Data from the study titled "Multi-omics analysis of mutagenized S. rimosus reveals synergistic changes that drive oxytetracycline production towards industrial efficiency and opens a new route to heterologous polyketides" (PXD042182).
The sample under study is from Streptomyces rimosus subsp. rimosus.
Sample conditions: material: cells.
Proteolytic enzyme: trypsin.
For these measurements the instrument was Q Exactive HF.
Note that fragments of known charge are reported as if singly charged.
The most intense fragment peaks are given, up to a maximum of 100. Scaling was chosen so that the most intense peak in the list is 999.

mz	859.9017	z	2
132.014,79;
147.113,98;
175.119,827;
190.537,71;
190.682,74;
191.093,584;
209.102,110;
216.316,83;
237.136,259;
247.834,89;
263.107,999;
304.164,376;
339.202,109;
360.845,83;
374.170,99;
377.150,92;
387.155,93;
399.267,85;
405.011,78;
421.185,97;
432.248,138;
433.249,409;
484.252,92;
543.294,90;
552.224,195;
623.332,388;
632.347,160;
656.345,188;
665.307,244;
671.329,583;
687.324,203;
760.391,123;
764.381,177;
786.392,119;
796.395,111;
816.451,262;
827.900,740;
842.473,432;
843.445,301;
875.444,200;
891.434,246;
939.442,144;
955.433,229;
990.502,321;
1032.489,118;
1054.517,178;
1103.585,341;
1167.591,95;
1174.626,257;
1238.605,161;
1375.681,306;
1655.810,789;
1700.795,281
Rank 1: MPDHAIVM[+15.9949]HPGPMNR
Assignment confidence: 75%
Next best: MPDHAIVMHPGPM[+15.9949]NR (confidence 20%)
Protein match: Aspartate carbamoyltransferase (pyrB, A0ABY3ZA94) | Position in protein: 258-272 | Observed mass: 1717.789 Da
Fragment assignments, taking the likeliest candidate: 175.119 y1, 421.185 internal PDHA, 552.224 b5, 665.307 b6, 671.329 y6, 764.381 b7, 827.900 parent-CH4SO²⁺, 955.433 y8, 990.502 y9-CH4SO, 1103.585 y10-CH4SO, 1167.591 y10, 1238.605 y11, 1375.681 y12